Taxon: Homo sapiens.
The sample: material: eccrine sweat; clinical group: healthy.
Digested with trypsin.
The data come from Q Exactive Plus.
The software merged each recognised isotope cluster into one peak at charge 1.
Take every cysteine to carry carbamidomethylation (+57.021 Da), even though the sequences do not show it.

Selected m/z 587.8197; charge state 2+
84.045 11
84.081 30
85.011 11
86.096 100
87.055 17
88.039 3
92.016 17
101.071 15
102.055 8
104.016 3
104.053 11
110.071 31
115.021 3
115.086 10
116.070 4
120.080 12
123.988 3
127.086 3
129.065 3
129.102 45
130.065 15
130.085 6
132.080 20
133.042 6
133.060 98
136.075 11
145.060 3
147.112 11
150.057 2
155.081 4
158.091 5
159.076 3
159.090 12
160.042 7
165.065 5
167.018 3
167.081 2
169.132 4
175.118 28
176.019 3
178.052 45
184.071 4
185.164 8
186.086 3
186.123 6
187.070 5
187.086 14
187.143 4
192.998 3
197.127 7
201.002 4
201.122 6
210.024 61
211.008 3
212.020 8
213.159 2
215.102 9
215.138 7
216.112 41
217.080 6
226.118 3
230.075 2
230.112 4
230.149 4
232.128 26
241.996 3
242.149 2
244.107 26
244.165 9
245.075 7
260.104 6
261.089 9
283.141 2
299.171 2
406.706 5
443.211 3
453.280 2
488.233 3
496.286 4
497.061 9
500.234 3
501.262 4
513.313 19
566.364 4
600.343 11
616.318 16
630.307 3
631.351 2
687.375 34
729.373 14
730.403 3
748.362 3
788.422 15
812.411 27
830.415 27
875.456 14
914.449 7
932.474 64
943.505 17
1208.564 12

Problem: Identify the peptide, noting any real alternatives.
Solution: TKGVDEVTIVN
ID confidence: 99%

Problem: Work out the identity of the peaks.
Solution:
84.045 → imm. E-H2O
84.081 → imm. K-NH3
86.096 → imm. L/I
87.055 → imm. N
88.039 → imm. D
102.055 → imm. E
133.060 → y1
215.102 → y2-NH3
230.149 → b2
232.128 → y2
406.706 → b8-H2O++
443.211 → internal VDEV
501.262 → b5
630.307 → b6
729.373 → b7
812.411 → b8-H2O
830.415 → b8
943.505 → b9

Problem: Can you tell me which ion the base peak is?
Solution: The signal at m/z 86.096 is annotated imm. L/I: the immonium ion of leucine or isoleucine.

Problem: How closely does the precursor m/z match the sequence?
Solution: Compared with the calculated m/z (587.8193), the error amounts to +0.6 ppm.